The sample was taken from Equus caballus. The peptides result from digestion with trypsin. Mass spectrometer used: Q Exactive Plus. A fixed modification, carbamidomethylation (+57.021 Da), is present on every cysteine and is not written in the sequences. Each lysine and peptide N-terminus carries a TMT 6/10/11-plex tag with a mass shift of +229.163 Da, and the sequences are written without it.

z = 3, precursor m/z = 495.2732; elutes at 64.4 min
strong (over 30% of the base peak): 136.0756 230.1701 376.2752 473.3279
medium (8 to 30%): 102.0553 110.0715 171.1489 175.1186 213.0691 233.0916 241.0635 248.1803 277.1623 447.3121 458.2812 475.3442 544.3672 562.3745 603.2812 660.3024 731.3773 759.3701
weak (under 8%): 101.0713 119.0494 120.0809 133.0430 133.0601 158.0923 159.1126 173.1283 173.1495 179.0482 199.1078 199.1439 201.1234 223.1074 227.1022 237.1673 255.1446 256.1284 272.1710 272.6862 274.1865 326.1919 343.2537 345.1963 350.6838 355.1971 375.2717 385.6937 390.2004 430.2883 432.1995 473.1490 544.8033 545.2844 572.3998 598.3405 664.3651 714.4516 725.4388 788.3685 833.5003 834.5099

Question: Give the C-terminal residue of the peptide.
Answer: K, lysine.

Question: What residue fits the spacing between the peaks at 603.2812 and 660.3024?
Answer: The separation is 57.0212, consistent with glycine (G) at residue mass 57.0215.

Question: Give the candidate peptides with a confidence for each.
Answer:
- EEDGVYSVK, 99%

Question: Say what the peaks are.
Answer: 102.0553 (Imm-E), 136.0756 (Imm-Y), 230.1701 (intact tag), 272.6862 (y3-H2O++), 376.2752 (y1), 475.3442 (y2), 544.3672 (y3-H2O), 562.3745 (y3), 603.2812 (b3), 660.3024 (b4), 725.4388 (y4), 731.3773 (a5), 759.3701 (b5)

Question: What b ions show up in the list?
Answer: b3, b4 and b5.